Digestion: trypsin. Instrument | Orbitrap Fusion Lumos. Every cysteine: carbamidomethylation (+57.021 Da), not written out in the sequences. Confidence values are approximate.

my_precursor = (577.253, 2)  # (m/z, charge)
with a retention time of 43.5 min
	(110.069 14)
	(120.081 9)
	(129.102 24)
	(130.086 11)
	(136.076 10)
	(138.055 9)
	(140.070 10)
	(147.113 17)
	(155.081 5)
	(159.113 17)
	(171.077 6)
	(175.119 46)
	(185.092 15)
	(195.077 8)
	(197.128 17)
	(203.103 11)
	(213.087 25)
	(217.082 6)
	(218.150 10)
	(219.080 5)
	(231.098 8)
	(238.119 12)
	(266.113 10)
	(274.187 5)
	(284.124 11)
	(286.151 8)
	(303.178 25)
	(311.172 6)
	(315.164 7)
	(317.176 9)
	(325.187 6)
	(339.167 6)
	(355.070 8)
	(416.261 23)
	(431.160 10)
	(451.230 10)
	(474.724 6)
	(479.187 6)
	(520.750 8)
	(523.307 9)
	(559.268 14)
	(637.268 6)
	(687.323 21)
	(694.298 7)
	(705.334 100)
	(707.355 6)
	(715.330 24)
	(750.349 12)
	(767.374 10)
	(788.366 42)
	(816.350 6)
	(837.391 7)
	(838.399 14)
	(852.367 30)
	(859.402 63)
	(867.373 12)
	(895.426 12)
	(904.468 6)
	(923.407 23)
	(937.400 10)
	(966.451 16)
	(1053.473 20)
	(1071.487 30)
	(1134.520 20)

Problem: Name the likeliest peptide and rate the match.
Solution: ETAM(ox)ECIQR
Reliability: 99%

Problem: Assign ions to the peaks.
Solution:
  705.334 y5
  175.119 y1
  788.366 y6-CH4SO
  852.367 y6
  303.178 y2
  213.087 b2-H2O
  416.261 y3
  923.407 y7
  687.323 y5-H2O
  559.268 y4-NH3
  203.103 a2
  284.124 b3-H2O
  431.160 b4-H2O
  286.151 y2-NH3
  231.098 b2

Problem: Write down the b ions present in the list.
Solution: b2.